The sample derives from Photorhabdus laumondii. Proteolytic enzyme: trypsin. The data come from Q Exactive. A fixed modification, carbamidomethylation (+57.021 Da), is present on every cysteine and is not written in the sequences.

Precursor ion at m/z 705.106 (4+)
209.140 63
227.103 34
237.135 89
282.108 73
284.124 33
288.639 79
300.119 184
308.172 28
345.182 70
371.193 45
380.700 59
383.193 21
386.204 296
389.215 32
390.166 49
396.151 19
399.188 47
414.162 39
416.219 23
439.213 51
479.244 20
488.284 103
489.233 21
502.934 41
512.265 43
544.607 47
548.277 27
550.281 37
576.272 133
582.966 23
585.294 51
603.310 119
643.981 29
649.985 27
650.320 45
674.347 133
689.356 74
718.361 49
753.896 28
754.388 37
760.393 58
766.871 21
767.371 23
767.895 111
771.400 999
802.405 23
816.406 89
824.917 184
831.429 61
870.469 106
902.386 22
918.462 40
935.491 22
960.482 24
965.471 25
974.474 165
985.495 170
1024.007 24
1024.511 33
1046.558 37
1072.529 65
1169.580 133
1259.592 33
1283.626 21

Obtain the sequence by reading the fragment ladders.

Precursor record: m/z 705.106 | charge 4+ | neutral mass 2816.395 Da.

The y ladder begins at 19.018 (water plus a proton) and is read from the C-terminus:
y 389.215: +370.197 = a gap, not read here
y 488.284: +99.069 = V
y 603.310: +115.026 = D
y 674.347: +71.037 = A
y 771.400: +97.053 = P
y 870.469: +99.069 = V
y 985.495: +115.026 = D
y 1072.529: +87.034 = S
y 1169.580: +97.051 = P
y 1283.626: +114.046 = N
MH+ exceeds the last y ion by 1533.78, corresponding to a gap, not read here

Series: b; read from: N-terminus; start: a proton (1.007):
b2 237.135: +236.128 = perhaps H + V (order unknown)
b3 308.172: +71.037 = A
b4 439.213: +131.041 = M
b5 576.272: +137.059 = H
b6 689.356: +113.084 = L/I
b7 760.393: +71.037 = A
b8 831.429: +71.036 = A
b9 918.462: +87.033 = S
b10 1046.558: +128.096 = K

Given the precursor mass, the b ion at 1046.558 and the y ion at 1283.626 break bonds that are 488.23 apart: a gap, not read here

Partial sequence: <gap 236.128>AMHLAASK<gap 488.23>NPSDVPADV<gap 370.197>. L stands for leucine or isoleucine, which have the same mass.

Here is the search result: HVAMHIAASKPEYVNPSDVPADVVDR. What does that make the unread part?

236.128 Da is HV, whose residues add up to 236.127.
488.23 Da is PEYV, whose residues add up to 488.227.
370.197 Da is VDR, whose residues add up to 370.196.
Peptide mass: 2816.392 Da (calculated).

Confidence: confident
Fragment matches: 209.140 a2+, 227.103 int(PE), 237.135 b2+, 282.108 int(PSD-H2O), 284.124 int(PAD), 288.639 b5++, 300.119 int(PSD), 308.172 b3+, 345.182 b6++, 380.700 b7++, 383.193 int(DVPA), 386.204 y7++, 389.215 y3+, 390.166 int(PEY), 399.188 int(PSDV), 414.162 int(NPSD), 416.219 b8++, 439.213 b4+, 479.244 b13+++, 488.284 y4+, 489.233 int(PEYV), 512.265 b14+++, 548.277 a5+, 550.281 b15+++, 576.272 b5+, 585.294 y11++, 603.310 y5+, 649.985 b18+++, 650.320 b18+++ 13C, 674.347 y6+, 689.356 b6+, 718.361 b13++, 760.393 b7+, 767.895 b14++, 771.400 y7+, 816.406 b15-NH3++, 824.917 b15++, 831.429 b8+, 870.469 y8+, 918.462 b9+, 965.471 b18-H2O++, 974.474 b18++, 985.495 y9+, 1024.007 b19++, 1024.511 b19++ 13C, 1046.558 b10+, 1072.529 y10+, 1169.580 y11+, 1283.626 y12+